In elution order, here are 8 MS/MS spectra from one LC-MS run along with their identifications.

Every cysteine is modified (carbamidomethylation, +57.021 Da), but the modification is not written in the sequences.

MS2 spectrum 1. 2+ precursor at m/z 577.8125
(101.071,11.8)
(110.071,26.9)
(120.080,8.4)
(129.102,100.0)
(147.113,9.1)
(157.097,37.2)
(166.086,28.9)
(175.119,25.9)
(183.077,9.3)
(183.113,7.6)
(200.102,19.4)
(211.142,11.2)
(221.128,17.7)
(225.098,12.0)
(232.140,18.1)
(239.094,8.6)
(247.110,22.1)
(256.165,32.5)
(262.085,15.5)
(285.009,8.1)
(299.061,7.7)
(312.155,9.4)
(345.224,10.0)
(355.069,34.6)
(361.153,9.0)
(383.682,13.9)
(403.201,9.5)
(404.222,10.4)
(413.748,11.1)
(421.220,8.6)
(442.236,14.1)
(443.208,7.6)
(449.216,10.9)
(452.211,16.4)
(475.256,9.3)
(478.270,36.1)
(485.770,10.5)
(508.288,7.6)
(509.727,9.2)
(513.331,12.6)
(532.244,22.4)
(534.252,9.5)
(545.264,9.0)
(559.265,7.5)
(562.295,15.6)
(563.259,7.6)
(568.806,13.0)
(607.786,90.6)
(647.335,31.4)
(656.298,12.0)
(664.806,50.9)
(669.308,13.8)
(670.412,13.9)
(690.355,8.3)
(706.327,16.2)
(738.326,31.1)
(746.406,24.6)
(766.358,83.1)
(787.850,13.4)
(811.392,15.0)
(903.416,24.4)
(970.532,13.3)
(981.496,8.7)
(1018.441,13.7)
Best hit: LGTHVIETER [fairly high, 90%]
Elemental formula: C49H83N15O17 | Theoretical neutral mass: 1153.6091 Da | Bond coverage: 5 of 9 | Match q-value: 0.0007 | Order not fixed by the main ion series: L1-T3, E7-E9
Annotated peaks:
(101.071,11.8) <unassigned>
(110.071,26.9) <Imm-H>
(120.080,8.4) <unassigned>
(129.102,100.0) <unassigned>
(147.113,9.1) <unassigned>
(157.097,37.2) <unassigned>
(166.086,28.9) <unassigned>
(175.119,25.9) <y1>
(183.077,9.3) <unassigned>
(183.113,7.6) <unassigned>
(200.102,19.4) <unassigned>
(211.142,11.2) <unassigned>
(221.128,17.7) <unassigned>
(225.098,12.0) <unassigned>
(232.140,18.1) <unassigned>
(239.094,8.6) <unassigned>
(247.110,22.1) <unassigned>
(256.165,32.5) <unassigned>
(262.085,15.5) <unassigned>
(285.009,8.1) <unassigned>
(299.061,7.7) <unassigned>
(312.155,9.4) <unassigned>
(345.224,10.0) <unassigned>
(355.069,34.6) <unassigned>
(361.153,9.0) <unassigned>
(383.682,13.9) <unassigned>
(403.201,9.5) <unassigned>
(404.222,10.4) <unassigned>
(413.748,11.1) <unassigned>
(421.220,8.6) <unassigned>
(442.236,14.1) <y7++>
(443.208,7.6) <unassigned>
(449.216,10.9) <unassigned>
(452.211,16.4) <unassigned>
(475.256,9.3) <unassigned>
(478.270,36.1) <unassigned>
(485.770,10.5) <unassigned>
(508.288,7.6) <b5>
(509.727,9.2) <unassigned>
(513.331,12.6) <unassigned>
(532.244,22.4) <unassigned>
(534.252,9.5) <y4>
(545.264,9.0) <unassigned>
(559.265,7.5) <unassigned>
(562.295,15.6) <unassigned>
(563.259,7.6) <unassigned>
(568.806,13.0) <precursor-H2O++>
(607.786,90.6) <unassigned>
(647.335,31.4) <y5>
(656.298,12.0) <unassigned>
(664.806,50.9) <unassigned>
(669.308,13.8) <unassigned>
(670.412,13.9) <unassigned>
(690.355,8.3) <unassigned>
(706.327,16.2) <unassigned>
(738.326,31.1) <unassigned>
(746.406,24.6) <y6>
(766.358,83.1) <unassigned>
(787.850,13.4) <unassigned>
(811.392,15.0) <unassigned>
(903.416,24.4) <unassigned>
(970.532,13.3) <unassigned>
(981.496,8.7) <unassigned>
(1018.441,13.7) <unassigned>
Another precursor seems to contribute: GVVM[+15.9949]NPVDHPHGGGEGR (3+, m/z 577.61): 157.097 b2; 232.140 y2; 256.165 b3; 403.201 b4; 532.244 y6; 669.308 y7; 766.358 y8; 903.416 y9; 1018.441 y10

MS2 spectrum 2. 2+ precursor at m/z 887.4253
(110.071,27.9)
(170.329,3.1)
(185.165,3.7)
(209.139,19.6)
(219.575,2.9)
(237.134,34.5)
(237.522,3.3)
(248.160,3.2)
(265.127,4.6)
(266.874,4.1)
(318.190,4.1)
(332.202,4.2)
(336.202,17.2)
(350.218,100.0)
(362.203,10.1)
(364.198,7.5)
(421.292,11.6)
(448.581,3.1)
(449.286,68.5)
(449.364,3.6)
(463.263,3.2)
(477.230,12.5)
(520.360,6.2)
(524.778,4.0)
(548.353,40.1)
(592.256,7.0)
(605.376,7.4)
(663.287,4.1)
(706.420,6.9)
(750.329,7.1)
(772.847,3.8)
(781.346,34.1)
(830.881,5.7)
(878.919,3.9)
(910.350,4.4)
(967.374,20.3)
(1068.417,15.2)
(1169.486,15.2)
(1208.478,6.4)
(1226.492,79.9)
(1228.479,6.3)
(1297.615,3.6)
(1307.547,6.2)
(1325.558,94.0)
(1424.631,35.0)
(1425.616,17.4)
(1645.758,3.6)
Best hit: IVHVVGTTGCSADDNTK [high, 99%]
Elemental formula: C72H120N22O28S | Theoretical neutral mass: 1772.8363 Da | Bond coverage: 15 of 16 | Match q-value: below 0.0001 | Order not fixed by the main ion series: T16-K17
Annotated peaks:
(110.071,27.9) <Imm-H>
(170.329,3.1) <unassigned>
(185.165,3.7) <a2>
(209.139,19.6) <int VH-CO>
(219.575,2.9) <unassigned>
(237.134,34.5) <int VH>
(237.522,3.3) <unassigned>
(248.160,3.2) <y2>
(265.127,4.6) <unassigned>
(266.874,4.1) <unassigned>
(318.190,4.1) <unassigned>
(332.202,4.2) <unassigned>
(336.202,17.2) <int VHV>
(350.218,100.0) <b3>
(362.203,10.1) <y3>
(364.198,7.5) <unassigned>
(421.292,11.6) <a4>
(448.581,3.1) <unassigned>
(449.286,68.5) <b4>
(449.364,3.6) <unassigned>
(463.263,3.2) <unassigned>
(477.230,12.5) <y4>
(520.360,6.2) <a5>
(524.778,4.0) <unassigned>
(548.353,40.1) <b5>
(592.256,7.0) <y5>
(605.376,7.4) <b6>
(663.287,4.1) <y6>
(706.420,6.9) <b7>
(750.329,7.1) <y7>
(772.847,3.8) <unassigned>
(781.346,34.1) <y15++>
(830.881,5.7) <y16++>
(878.919,3.9) <precursor-NH3++>
(910.350,4.4) <y8>
(967.374,20.3) <y9>
(1068.417,15.2) <y10>
(1169.486,15.2) <unassigned>
(1208.478,6.4) <y12-H2O>
(1226.492,79.9) <y12>
(1228.479,6.3) <unassigned>
(1297.615,3.6) <b13>
(1307.547,6.2) <y13-H2O>
(1325.558,94.0) <y13>
(1424.631,35.0) <y14>
(1425.616,17.4) <unassigned>
(1645.758,3.6) <unassigned>

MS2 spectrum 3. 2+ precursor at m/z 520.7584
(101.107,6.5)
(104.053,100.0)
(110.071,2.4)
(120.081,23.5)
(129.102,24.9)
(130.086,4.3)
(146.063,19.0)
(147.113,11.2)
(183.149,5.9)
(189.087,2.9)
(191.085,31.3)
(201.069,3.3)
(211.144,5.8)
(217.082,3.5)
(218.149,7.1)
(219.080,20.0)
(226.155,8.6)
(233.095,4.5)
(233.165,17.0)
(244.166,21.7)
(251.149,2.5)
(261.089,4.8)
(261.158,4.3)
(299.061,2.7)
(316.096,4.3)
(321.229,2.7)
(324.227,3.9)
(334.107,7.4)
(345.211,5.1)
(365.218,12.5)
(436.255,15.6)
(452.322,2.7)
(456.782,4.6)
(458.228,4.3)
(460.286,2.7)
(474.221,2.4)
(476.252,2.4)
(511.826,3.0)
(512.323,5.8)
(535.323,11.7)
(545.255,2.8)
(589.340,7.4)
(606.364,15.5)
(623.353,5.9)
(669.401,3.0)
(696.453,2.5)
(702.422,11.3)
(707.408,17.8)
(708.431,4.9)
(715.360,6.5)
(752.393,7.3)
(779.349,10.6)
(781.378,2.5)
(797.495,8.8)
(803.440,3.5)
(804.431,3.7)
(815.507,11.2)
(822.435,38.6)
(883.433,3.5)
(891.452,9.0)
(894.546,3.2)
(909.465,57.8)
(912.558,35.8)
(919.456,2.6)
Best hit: MSDTAVAFAK [high, 99%]
Elemental formula: C45H73N11O15S | Theoretical neutral mass: 1039.5008 Da | Bond coverage: 9 of 9 | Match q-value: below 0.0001 | Order not fixed by the main ion series: none
Annotated peaks:
(101.107,6.5) <Imm-K>
(104.053,100.0) <Imm-M>
(110.071,2.4) <unassigned>
(120.081,23.5) <Imm-F>
(129.102,24.9) <y1-H2O>
(130.086,4.3) <y1-NH3>
(146.063,19.0) <unassigned>
(147.113,11.2) <y1>
(183.149,5.9) <unassigned>
(189.087,2.9) <int DT-CO>
(191.085,31.3) <a2>
(201.069,3.3) <b2-H2O>
(211.144,5.8) <unassigned>
(217.082,3.5) <int DT>
(218.149,7.1) <y2>
(219.080,20.0) <b2>
(226.155,8.6) <unassigned>
(233.095,4.5) <unassigned>
(233.165,17.0) <unassigned>
(244.166,21.7) <unassigned>
(251.149,2.5) <unassigned>
(261.089,4.8) <unassigned>
(261.158,4.3) <unassigned>
(299.061,2.7) <unassigned>
(316.096,4.3) <b3-H2O>
(321.229,2.7) <unassigned>
(324.227,3.9) <unassigned>
(334.107,7.4) <b3>
(345.211,5.1) <unassigned>
(365.218,12.5) <y3>
(436.255,15.6) <y4>
(452.322,2.7) <unassigned>
(456.782,4.6) <unassigned>
(458.228,4.3) <unassigned>
(460.286,2.7) <unassigned>
(474.221,2.4) <unassigned>
(476.252,2.4) <unassigned>
(511.826,3.0) <unassigned>
(512.323,5.8) <unassigned>
(535.323,11.7) <y5>
(545.255,2.8) <unassigned>
(589.340,7.4) <unassigned>
(606.364,15.5) <y6>
(623.353,5.9) <unassigned>
(669.401,3.0) <unassigned>
(696.453,2.5) <unassigned>
(702.422,11.3) <unassigned>
(707.408,17.8) <y7>
(708.431,4.9) <unassigned>
(715.360,6.5) <unassigned>
(752.393,7.3) <unassigned>
(779.349,10.6) <unassigned>
(781.378,2.5) <unassigned>
(797.495,8.8) <unassigned>
(803.440,3.5) <unassigned>
(804.431,3.7) <y8-H2O>
(815.507,11.2) <unassigned>
(822.435,38.6) <y8>
(883.433,3.5) <unassigned>
(891.452,9.0) <y9-H2O>
(894.546,3.2) <unassigned>
(909.465,57.8) <y9>
(912.558,35.8) <unassigned>
(919.456,2.6) <unassigned>

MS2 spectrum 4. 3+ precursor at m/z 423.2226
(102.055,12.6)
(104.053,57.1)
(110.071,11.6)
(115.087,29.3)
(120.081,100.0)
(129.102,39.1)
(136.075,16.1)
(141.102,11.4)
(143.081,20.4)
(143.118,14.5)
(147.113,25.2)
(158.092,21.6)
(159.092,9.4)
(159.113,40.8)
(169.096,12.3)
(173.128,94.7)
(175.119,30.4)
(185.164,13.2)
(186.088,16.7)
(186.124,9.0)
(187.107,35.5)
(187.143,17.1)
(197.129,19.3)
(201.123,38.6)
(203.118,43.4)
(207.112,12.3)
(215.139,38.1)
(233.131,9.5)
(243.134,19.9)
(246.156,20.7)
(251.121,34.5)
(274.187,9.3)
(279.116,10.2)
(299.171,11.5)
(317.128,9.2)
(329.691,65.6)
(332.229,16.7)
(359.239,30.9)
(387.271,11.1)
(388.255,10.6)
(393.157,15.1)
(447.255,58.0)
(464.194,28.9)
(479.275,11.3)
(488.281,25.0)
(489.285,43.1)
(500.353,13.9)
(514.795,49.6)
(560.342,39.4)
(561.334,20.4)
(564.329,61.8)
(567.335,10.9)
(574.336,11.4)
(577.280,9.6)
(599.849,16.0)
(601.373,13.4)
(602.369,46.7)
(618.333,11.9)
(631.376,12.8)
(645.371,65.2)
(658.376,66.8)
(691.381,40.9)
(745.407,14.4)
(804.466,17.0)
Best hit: FMNAIMLDGKK [high, 99%]
Elemental formula: C56H94N14O15S2 | Theoretical neutral mass: 1266.6465 Da | Bond coverage: 8 of 10 | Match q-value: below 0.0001 | Order not fixed by the main ion series: F1-M2, G9-K10
Annotated peaks:
(102.055,12.6) <unassigned>
(104.053,57.1) <Imm-M>
(110.071,11.6) <unassigned>
(115.087,29.3) <unassigned>
(120.081,100.0) <Imm-F>
(129.102,39.1) <y1-H2O>
(136.075,16.1) <unassigned>
(141.102,11.4) <unassigned>
(143.081,20.4) <unassigned>
(143.118,14.5) <unassigned>
(147.113,25.2) <y1>
(158.092,21.6) <unassigned>
(159.092,9.4) <unassigned>
(159.113,40.8) <unassigned>
(169.096,12.3) <unassigned>
(173.128,94.7) <unassigned>
(175.119,30.4) <unassigned>
(185.164,13.2) <unassigned>
(186.088,16.7) <unassigned>
(186.124,9.0) <unassigned>
(187.107,35.5) <unassigned>
(187.143,17.1) <unassigned>
(197.129,19.3) <unassigned>
(201.123,38.6) <unassigned>
(203.118,43.4) <unassigned>
(207.112,12.3) <unassigned>
(215.139,38.1) <unassigned>
(233.131,9.5) <unassigned>
(243.134,19.9) <unassigned>
(246.156,20.7) <unassigned>
(251.121,34.5) <a2>
(274.187,9.3) <unassigned>
(279.116,10.2) <b2>
(299.171,11.5) <int NAI>
(317.128,9.2) <int MNA>
(329.691,65.6) <unassigned>
(332.229,16.7) <y3>
(359.239,30.9) <unassigned>
(387.271,11.1) <unassigned>
(388.255,10.6) <unassigned>
(393.157,15.1) <b3>
(447.255,58.0) <y4>
(464.194,28.9) <b4>
(479.275,11.3) <unassigned>
(488.281,25.0) <unassigned>
(489.285,43.1) <unassigned>
(500.353,13.9) <unassigned>
(514.795,49.6) <unassigned>
(560.342,39.4) <y5>
(561.334,20.4) <unassigned>
(564.329,61.8) <unassigned>
(567.335,10.9) <unassigned>
(574.336,11.4) <unassigned>
(577.280,9.6) <b5>
(599.849,16.0) <unassigned>
(601.373,13.4) <unassigned>
(602.369,46.7) <unassigned>
(618.333,11.9) <unassigned>
(631.376,12.8) <unassigned>
(645.371,65.2) <unassigned>
(658.376,66.8) <unassigned>
(691.381,40.9) <y6>
(745.407,14.4) <unassigned>
(804.466,17.0) <y7>

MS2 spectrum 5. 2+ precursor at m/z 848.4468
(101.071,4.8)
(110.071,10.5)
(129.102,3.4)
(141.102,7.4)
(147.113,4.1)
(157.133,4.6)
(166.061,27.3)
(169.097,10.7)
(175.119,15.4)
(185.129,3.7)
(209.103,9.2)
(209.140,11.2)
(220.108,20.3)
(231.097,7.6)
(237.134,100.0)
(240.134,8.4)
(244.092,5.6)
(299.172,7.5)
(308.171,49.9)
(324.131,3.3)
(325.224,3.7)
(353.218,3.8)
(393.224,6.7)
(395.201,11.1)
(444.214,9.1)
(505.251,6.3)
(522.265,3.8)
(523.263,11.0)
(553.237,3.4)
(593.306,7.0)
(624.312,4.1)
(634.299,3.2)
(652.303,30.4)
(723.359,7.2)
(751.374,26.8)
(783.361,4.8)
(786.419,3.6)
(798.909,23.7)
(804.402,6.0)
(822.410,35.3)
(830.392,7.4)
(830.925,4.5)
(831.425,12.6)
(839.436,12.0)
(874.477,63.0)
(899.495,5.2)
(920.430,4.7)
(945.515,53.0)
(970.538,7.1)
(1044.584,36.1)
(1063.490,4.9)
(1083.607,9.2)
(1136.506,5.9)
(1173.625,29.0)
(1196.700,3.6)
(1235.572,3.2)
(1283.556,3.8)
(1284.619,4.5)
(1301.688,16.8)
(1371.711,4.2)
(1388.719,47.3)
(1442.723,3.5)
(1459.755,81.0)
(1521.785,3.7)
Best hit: VHASQEVAPALAEAFR [high, 99%]
Elemental formula: C75H118N22O23 | Theoretical neutral mass: 1694.8740 Da | Bond coverage: 12 of 15 | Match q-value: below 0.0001 | Order not fixed by the main ion series: P9-L11, A14-F15
Annotated peaks:
(101.071,4.8) <Imm-Q>
(110.071,10.5) <Imm-H>
(129.102,3.4) <unassigned>
(141.102,7.4) <int AP-CO>
(147.113,4.1) <unassigned>
(157.133,4.6) <int AL-CO>
(166.061,27.3) <unassigned>
(169.097,10.7) <int AP>
(175.119,15.4) <y1>
(185.129,3.7) <int AL>
(209.103,9.2) <int HA>
(209.140,11.2) <a2>
(220.108,20.3) <unassigned>
(231.097,7.6) <unassigned>
(237.134,100.0) <b2>
(240.134,8.4) <int APA>
(244.092,5.6) <unassigned>
(299.172,7.5) <unassigned>
(308.171,49.9) <b3>
(324.131,3.3) <unassigned>
(325.224,3.7) <unassigned>
(353.218,3.8) <int APAL>
(393.224,6.7) <y3>
(395.201,11.1) <b4>
(444.214,9.1) <unassigned>
(505.251,6.3) <b5-H2O>
(522.265,3.8) <y4>
(523.263,11.0) <b5>
(553.237,3.4) <unassigned>
(593.306,7.0) <y5>
(624.312,4.1) <a6>
(634.299,3.2) <b6-H2O>
(652.303,30.4) <b6>
(723.359,7.2) <unassigned>
(751.374,26.8) <b7>
(783.361,4.8) <unassigned>
(786.419,3.6) <unassigned>
(798.909,23.7) <y15++>
(804.402,6.0) <b8-H2O>
(822.410,35.3) <b8>
(830.392,7.4) <unassigned>
(830.925,4.5) <unassigned>
(831.425,12.6) <unassigned>
(839.436,12.0) <precursor-H2O++>
(874.477,63.0) <y8>
(899.495,5.2) <unassigned>
(920.430,4.7) <unassigned>
(945.515,53.0) <y9>
(970.538,7.1) <unassigned>
(1044.584,36.1) <y10>
(1063.490,4.9) <unassigned>
(1083.607,9.2) <unassigned>
(1136.506,5.9) <unassigned>
(1173.625,29.0) <y11>
(1196.700,3.6) <unassigned>
(1235.572,3.2) <unassigned>
(1283.556,3.8) <unassigned>
(1284.619,4.5) <unassigned>
(1301.688,16.8) <y12>
(1371.711,4.2) <unassigned>
(1388.719,47.3) <y13>
(1442.723,3.5) <y14-NH3>
(1459.755,81.0) <y14>
(1521.785,3.7) <unassigned>

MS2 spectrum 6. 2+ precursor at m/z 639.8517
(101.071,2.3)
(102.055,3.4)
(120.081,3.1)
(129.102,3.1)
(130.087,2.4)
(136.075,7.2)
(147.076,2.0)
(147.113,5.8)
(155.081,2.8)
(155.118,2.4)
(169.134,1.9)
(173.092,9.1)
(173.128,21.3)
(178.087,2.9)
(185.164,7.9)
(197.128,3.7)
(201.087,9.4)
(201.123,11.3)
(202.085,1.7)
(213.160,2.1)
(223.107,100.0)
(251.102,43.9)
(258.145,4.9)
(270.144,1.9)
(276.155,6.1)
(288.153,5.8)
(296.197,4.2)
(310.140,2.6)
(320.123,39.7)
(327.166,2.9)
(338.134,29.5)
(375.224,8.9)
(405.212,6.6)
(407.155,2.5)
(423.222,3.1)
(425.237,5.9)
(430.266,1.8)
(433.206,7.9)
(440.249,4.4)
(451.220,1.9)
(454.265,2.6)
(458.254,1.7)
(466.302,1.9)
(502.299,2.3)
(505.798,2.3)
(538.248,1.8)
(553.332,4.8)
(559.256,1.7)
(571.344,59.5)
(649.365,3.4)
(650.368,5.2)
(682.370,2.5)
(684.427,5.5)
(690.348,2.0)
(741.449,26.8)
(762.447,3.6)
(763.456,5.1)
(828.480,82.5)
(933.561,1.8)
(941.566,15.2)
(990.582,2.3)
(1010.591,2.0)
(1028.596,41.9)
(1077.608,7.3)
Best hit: SYSISGIPVVEK [high, 99%]
Elemental formula: C58H95N13O19 | Theoretical neutral mass: 1277.6867 Da | Bond coverage: 9 of 11 | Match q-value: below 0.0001 | Order not fixed by the main ion series: S1-Y2, P8-V9
Annotated peaks:
(101.071,2.3) <unassigned>
(102.055,3.4) <Imm-E>
(120.081,3.1) <unassigned>
(129.102,3.1) <y1-H2O>
(130.087,2.4) <y1-NH3>
(136.075,7.2) <Imm-Y>
(147.076,2.0) <unassigned>
(147.113,5.8) <y1>
(155.081,2.8) <unassigned>
(155.118,2.4) <unassigned>
(169.134,1.9) <int PV-CO>
(173.092,9.1) <unassigned>
(173.128,21.3) <int SI-CO>
(178.087,2.9) <unassigned>
(185.164,7.9) <unassigned>
(197.128,3.7) <int PV>
(201.087,9.4) <unassigned>
(201.123,11.3) <int SI>
(202.085,1.7) <unassigned>
(213.160,2.1) <unassigned>
(223.107,100.0) <a2>
(251.102,43.9) <b2>
(258.145,4.9) <y2-H2O>
(270.144,1.9) <int SIS-H2O>
(276.155,6.1) <y2>
(288.153,5.8) <int SIS>
(296.197,4.2) <int PVV>
(310.140,2.6) <a3>
(320.123,39.7) <b3-H2O>
(327.166,2.9) <unassigned>
(338.134,29.5) <b3>
(375.224,8.9) <y3>
(405.212,6.6) <unassigned>
(407.155,2.5) <unassigned>
(423.222,3.1) <a4>
(425.237,5.9) <int PVVE>
(430.266,1.8) <unassigned>
(433.206,7.9) <b4-H2O>
(440.249,4.4) <unassigned>
(451.220,1.9) <b4>
(454.265,2.6) <unassigned>
(458.254,1.7) <unassigned>
(466.302,1.9) <unassigned>
(502.299,2.3) <unassigned>
(505.798,2.3) <y10-H2O++>
(538.248,1.8) <b5>
(553.332,4.8) <y5-H2O>
(559.256,1.7) <unassigned>
(571.344,59.5) <y5>
(649.365,3.4) <unassigned>
(650.368,5.2) <unassigned>
(682.370,2.5) <unassigned>
(684.427,5.5) <y6>
(690.348,2.0) <b7-H2O>
(741.449,26.8) <y7>
(762.447,3.6) <unassigned>
(763.456,5.1) <unassigned>
(828.480,82.5) <y8>
(933.561,1.8) <unassigned>
(941.566,15.2) <y9>
(990.582,2.3) <unassigned>
(1010.591,2.0) <y10-H2O>
(1028.596,41.9) <y10>
(1077.608,7.3) <unassigned>

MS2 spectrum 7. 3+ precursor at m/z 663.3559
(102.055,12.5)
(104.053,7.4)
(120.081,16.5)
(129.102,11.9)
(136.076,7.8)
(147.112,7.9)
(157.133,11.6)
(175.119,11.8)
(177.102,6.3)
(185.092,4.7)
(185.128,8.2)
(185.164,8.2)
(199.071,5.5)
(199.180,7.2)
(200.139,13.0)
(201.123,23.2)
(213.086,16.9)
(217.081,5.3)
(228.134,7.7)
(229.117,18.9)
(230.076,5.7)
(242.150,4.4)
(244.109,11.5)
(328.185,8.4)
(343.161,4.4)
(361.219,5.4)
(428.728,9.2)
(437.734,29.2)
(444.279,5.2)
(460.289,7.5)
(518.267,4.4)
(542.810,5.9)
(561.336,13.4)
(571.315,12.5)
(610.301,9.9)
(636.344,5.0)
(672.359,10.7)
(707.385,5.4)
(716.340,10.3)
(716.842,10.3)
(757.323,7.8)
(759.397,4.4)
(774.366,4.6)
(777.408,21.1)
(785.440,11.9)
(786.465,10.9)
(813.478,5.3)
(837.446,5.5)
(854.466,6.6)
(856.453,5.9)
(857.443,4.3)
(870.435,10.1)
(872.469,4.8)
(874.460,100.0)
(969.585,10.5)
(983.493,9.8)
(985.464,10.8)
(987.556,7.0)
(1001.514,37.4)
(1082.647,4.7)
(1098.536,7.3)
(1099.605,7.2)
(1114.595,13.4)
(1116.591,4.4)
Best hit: SKIDLDISELPDTTVSVR [high, 98%]
Elemental formula: C85H146N22O32 | Theoretical neutral mass: 1987.0474 Da | Bond coverage: 10 of 17 | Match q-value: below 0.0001 | Order not fixed by the main ion series: S1-D6, D12-T13, S16-V17
Annotated peaks:
(102.055,12.5) <Imm-E>
(104.053,7.4) <unassigned>
(120.081,16.5) <unassigned>
(129.102,11.9) <unassigned>
(136.076,7.8) <unassigned>
(147.112,7.9) <unassigned>
(157.133,11.6) <unassigned>
(175.119,11.8) <y1>
(177.102,6.3) <unassigned>
(185.092,4.7) <int PD-CO>
(185.128,8.2) <unassigned>
(185.164,8.2) <unassigned>
(199.071,5.5) <int SE-H2O>
(199.180,7.2) <unassigned>
(200.139,13.0) <unassigned>
(201.123,23.2) <int IS>
(213.086,16.9) <int PD>
(217.081,5.3) <int SE>
(228.134,7.7) <unassigned>
(229.117,18.9) <int ID>
(230.076,5.7) <unassigned>
(242.150,4.4) <unassigned>
(244.109,11.5) <unassigned>
(328.185,8.4) <unassigned>
(343.161,4.4) <unassigned>
(361.219,5.4) <y3>
(428.728,9.2) <y8-H2O++>
(437.734,29.2) <y8++>
(444.279,5.2) <unassigned>
(460.289,7.5) <y4>
(518.267,4.4) <unassigned>
(542.810,5.9) <unassigned>
(561.336,13.4) <y5>
(571.315,12.5) <unassigned>
(610.301,9.9) <unassigned>
(636.344,5.0) <unassigned>
(672.359,10.7) <b6>
(707.385,5.4) <unassigned>
(716.340,10.3) <unassigned>
(716.842,10.3) <unassigned>
(757.323,7.8) <unassigned>
(759.397,4.4) <y7-H2O>
(774.366,4.6) <unassigned>
(777.408,21.1) <y7>
(785.440,11.9) <b7>
(786.465,10.9) <unassigned>
(813.478,5.3) <unassigned>
(837.446,5.5) <unassigned>
(854.466,6.6) <b8-H2O>
(856.453,5.9) <y8-H2O>
(857.443,4.3) <y8-NH3>
(870.435,10.1) <unassigned>
(872.469,4.8) <b8>
(874.460,100.0) <y8>
(969.585,10.5) <unassigned>
(983.493,9.8) <b9-H2O>
(985.464,10.8) <unassigned>
(987.556,7.0) <y9>
(1001.514,37.4) <b9>
(1082.647,4.7) <unassigned>
(1098.536,7.3) <unassigned>
(1099.605,7.2) <unassigned>
(1114.595,13.4) <b10>
(1116.591,4.4) <y10>

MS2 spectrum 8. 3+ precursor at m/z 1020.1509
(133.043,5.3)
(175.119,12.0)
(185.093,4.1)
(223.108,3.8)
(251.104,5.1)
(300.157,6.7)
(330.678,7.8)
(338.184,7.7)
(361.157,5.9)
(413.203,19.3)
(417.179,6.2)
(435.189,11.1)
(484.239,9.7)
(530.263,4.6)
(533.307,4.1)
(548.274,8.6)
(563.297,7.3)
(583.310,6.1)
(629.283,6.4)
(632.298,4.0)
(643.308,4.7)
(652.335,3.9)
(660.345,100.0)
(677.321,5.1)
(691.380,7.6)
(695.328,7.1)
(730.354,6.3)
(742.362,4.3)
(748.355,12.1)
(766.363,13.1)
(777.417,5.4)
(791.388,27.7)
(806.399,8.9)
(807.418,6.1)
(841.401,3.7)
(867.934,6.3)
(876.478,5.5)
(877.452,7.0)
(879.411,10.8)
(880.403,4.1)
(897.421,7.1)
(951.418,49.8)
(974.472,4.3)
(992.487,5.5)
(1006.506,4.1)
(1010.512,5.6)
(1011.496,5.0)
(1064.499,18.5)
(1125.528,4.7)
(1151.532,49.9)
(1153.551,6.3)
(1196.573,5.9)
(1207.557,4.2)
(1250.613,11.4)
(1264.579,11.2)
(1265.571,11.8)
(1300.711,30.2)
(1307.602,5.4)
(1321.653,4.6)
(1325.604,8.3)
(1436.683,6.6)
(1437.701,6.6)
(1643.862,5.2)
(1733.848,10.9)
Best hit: SYTTIEAMLDAEPSIDAVSLCMPPQYR [high, 99%]
Elemental formula: C132H208N32O45S3 | Theoretical neutral mass: 3057.4133 Da | Bond coverage: 17 of 26 | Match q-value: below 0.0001 | Order not fixed by the main ion series: S1-Y2, T3-E6, M8-D10, P13-I15, P24-Q25
Annotated peaks:
(133.043,5.3) <Imm-C(cam)>
(175.119,12.0) <y1>
(185.093,4.1) <int PS>
(223.108,3.8) <a2>
(251.104,5.1) <b2>
(300.157,6.7) <int LDA>
(330.678,7.8) <y5++>
(338.184,7.7) <y2>
(361.157,5.9) <int SLC>
(413.203,19.3) <int PSID>
(417.179,6.2) <unassigned>
(435.189,11.1) <b4-H2O>
(484.239,9.7) <int PSIDA>
(530.263,4.6) <unassigned>
(533.307,4.1) <unassigned>
(548.274,8.6) <b5-H2O>
(563.297,7.3) <y4>
(583.310,6.1) <int PSIDAV>
(629.283,6.4) <unassigned>
(632.298,4.0) <unassigned>
(643.308,4.7) <y5-NH3>
(652.335,3.9) <unassigned>
(660.345,100.0) <y5>
(677.321,5.1) <b6-H2O>
(691.380,7.6) <unassigned>
(695.328,7.1) <b6>
(730.354,6.3) <unassigned>
(742.362,4.3) <unassigned>
(748.355,12.1) <b7-H2O>
(766.363,13.1) <b7>
(777.417,5.4) <unassigned>
(791.388,27.7) <y6>
(806.399,8.9) <unassigned>
(807.418,6.1) <unassigned>
(841.401,3.7) <unassigned>
(867.934,6.3) <unassigned>
(876.478,5.5) <unassigned>
(877.452,7.0) <unassigned>
(879.411,10.8) <unassigned>
(880.403,4.1) <unassigned>
(897.421,7.1) <unassigned>
(951.418,49.8) <y7>
(974.472,4.3) <unassigned>
(992.487,5.5) <b9-H2O>
(1006.506,4.1) <unassigned>
(1010.512,5.6) <unassigned>
(1011.496,5.0) <unassigned>
(1064.499,18.5) <y8>
(1125.528,4.7) <b10>
(1151.532,49.9) <y9>
(1153.551,6.3) <unassigned>
(1196.573,5.9) <b11>
(1207.557,4.2) <unassigned>
(1250.613,11.4) <y10>
(1264.579,11.2) <unassigned>
(1265.571,11.8) <unassigned>
(1300.711,30.2) <unassigned>
(1307.602,5.4) <b12-H2O>
(1321.653,4.6) <y11>
(1325.604,8.3) <b12>
(1436.683,6.6) <y12>
(1437.701,6.6) <unassigned>
(1643.862,5.2) <unassigned>
(1733.848,10.9) <y15>
Another precursor seems to contribute: GAVFADAGTLFGNDVELLGSDQADGTSASLR (3+, m/z 1018.83): 533.307 y5; 691.380 y7; 806.399 y8; 1207.557 y12; 1264.579 y13

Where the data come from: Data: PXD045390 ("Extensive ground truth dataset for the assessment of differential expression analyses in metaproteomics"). FASP (pure cultures, matrix 1) or S-Trap (matrices 2, 3) lysis and tryptic digestion, C18 desalting; peptides mixed at defined ratios; 1 µg on 75 cm C18 nanoLC, 140 min gradient, Orbitrap Exploris 480 DDA top15. The digesting enzyme was trypsin. Spectra were recorded on Orbitrap Exploris 480 using HCD fragmentation.